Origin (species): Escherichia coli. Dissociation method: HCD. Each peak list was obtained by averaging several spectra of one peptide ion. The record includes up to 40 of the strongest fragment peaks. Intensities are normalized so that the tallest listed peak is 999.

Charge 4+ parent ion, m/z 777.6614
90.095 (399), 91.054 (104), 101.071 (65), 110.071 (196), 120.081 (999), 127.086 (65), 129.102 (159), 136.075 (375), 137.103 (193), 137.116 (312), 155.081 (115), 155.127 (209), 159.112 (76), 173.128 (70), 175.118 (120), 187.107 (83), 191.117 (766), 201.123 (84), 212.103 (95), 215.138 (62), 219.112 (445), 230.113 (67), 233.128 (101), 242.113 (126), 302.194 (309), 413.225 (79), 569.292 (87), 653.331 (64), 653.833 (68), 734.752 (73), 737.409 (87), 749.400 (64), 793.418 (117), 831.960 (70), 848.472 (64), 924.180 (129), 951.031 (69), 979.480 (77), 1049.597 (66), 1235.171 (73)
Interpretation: IGSTIK[+8.0142]TDREIELDGVTYPYVTIDVSSK
Match confidence: about even
Explained peaks: 129.102 -> y1-H2O; 136.075 -> imm(Y); 749.400 -> y7; 848.472 -> y8